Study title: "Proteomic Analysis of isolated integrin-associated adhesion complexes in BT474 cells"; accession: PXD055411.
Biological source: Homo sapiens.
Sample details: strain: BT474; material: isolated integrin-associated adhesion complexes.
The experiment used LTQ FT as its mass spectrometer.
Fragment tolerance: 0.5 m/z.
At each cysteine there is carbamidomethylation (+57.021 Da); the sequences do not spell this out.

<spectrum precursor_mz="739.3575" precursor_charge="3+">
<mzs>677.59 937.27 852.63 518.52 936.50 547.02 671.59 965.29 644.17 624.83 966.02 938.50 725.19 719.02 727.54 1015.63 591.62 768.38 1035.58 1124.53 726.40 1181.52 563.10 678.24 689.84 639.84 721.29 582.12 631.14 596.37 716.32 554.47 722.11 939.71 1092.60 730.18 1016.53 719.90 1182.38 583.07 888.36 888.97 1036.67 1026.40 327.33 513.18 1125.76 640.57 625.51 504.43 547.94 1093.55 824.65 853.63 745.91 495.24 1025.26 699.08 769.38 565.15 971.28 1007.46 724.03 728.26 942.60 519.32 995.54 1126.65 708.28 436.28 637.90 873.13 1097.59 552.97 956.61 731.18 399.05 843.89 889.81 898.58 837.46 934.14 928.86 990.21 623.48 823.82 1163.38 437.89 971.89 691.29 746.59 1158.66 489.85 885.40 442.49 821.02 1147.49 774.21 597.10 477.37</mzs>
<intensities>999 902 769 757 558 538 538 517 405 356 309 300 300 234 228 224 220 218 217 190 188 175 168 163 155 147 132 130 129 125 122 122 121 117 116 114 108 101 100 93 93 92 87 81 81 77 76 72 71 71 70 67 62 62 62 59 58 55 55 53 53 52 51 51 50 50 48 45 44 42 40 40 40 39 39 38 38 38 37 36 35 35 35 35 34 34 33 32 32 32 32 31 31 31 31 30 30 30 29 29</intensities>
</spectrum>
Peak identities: no assignments
Sequences that fit: no confident match
Observed mass: 2215.051 Da